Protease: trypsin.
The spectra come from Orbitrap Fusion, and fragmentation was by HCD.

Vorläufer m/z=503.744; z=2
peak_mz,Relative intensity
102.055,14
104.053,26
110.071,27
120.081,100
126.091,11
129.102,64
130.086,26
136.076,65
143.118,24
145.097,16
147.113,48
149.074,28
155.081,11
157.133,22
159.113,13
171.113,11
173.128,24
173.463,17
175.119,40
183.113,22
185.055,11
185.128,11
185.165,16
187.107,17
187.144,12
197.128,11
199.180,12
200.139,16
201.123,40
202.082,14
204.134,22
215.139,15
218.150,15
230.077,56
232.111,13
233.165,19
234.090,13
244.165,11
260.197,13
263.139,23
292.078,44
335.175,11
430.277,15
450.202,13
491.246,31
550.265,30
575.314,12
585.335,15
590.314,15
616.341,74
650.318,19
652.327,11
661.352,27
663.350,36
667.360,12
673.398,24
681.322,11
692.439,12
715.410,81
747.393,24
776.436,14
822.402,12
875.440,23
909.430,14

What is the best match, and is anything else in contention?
{"MC(cam)VGEALAR": "high"}

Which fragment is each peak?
{"Imm-E": 102.06, "Imm-M": 104.05, "y1": 175.12, "b2": 292.08, "y4": 430.28, "y6": 616.34, "y7": 715.41, "y8": 875.44}